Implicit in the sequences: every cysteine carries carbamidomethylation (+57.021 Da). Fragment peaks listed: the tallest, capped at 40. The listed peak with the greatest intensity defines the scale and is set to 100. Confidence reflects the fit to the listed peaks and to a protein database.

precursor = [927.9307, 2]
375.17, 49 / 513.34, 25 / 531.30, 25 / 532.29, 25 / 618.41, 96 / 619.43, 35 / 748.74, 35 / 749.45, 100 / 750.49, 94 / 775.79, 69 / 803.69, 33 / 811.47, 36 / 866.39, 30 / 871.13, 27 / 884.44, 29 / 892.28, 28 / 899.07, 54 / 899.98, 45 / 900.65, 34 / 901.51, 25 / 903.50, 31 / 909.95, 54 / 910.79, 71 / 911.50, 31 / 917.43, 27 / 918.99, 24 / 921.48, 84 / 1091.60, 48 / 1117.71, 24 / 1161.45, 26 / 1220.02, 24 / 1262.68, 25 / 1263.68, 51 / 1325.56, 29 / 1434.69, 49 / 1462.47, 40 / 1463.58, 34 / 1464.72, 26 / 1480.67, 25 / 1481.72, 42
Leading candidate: SFADGDGNGIGDMSGVISR (almost certain, 99%)
Modifications: none
Backbone bonds with an ion: 9 of 18
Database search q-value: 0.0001
Observed mass: 1853.847 Da
Order not shown by the fragments: F2-D4, G5-D6, G7-N8, G9-I10, G11-D12, G15-V16, I17-R19
Ion assignments: y3+ 375.17; y5-H2O+ 513.34; y5+ 531.30; y6+ 618.41; y6+ iso1 619.43; y7+ 749.45; y18++ 884.44; b10-NH3+ 917.43; parent-H2O++ 918.99; y9+ 921.48; y11+ 1091.60; y13+ 1262.68; y15+ 1434.69; b16+ 1480.67

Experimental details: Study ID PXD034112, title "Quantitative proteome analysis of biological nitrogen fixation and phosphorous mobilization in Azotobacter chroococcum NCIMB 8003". Sample details: organism: Azotobacter chroococcum; strain: NCIMB 8003; material: cells. Proteins were cut into peptides with trypsin. Instrument used: Orbitrap Fusion. Fragmentation used: CID. Fragments were measured at unit resolution, so match them within 0.5 m/z.